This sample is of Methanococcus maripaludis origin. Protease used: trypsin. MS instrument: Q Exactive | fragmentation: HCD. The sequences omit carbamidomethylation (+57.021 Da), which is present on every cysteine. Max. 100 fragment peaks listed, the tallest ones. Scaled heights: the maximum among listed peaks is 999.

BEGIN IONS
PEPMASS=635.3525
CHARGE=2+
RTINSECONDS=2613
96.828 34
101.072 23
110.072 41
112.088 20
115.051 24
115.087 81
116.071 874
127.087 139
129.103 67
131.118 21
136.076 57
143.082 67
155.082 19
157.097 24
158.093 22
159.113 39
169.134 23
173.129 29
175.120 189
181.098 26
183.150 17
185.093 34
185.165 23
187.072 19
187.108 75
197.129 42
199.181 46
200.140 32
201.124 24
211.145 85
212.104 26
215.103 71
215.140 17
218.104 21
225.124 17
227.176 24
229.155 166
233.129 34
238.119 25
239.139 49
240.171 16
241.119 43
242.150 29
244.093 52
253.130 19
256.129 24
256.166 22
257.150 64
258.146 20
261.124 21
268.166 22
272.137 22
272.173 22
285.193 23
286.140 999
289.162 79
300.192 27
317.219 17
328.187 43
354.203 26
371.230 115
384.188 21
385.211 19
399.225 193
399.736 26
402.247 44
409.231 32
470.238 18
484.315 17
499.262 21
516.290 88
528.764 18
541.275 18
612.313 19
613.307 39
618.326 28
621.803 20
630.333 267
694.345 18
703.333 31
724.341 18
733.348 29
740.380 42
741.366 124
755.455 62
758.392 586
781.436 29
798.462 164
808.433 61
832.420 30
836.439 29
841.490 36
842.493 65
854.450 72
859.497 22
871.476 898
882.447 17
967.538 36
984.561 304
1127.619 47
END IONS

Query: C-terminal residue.
Arginine, i.e. R.

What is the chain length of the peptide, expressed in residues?
11 residues in total.

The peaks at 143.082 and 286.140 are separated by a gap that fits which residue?
For a gap of 143.058, the match is glutamate (E) with methylation, with residue mass 143.058.

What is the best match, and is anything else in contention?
{"AAE[+14.0157]IIQNNLNR": 0.90}

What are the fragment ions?
mz,ion
101.072,Q immonium
112.088,R-NH3 immonium
115.087,a2
143.082,b2
158.093,y1-NH3
175.120,y1
187.108,internal AE[+14.0157]-CO
199.181,internal II-CO
215.103,internal AE[+14.0157]
227.176,internal II
229.155,internal E[+14.0157]I-CO
239.139,internal E[+14.0157]I-H2O
242.150,internal IQ
257.150,internal E[+14.0157]I
258.146,a3
272.137,y2-NH3
286.140,b3
289.162,y2
328.187,internal AE[+14.0157]I
371.230,a4
399.225,b4
402.247,y3
470.238,internal IQNN
499.262,y4-NH3
516.290,y4
613.307,y5-NH3
630.333,y5
741.366,y6-NH3
758.392,y6
854.450,y7-NH3
871.476,y7
967.538,y8-NH3
984.561,y8
1127.619,y9

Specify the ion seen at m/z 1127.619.
The peak at m/z 1127.619 belongs to y9, i.e. the last 9 residues (EIIQNNLNR), charge 1+.

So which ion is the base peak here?
The ion observed at m/z 286.140 is b3. It represents the first 3 residues (AAE), charge 1+.

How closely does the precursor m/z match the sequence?
Calc. m/z 635.3491, error +5.3 ppm.

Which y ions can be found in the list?
y1, y2, y3, y4, y5, y6, y7, y8 and y9.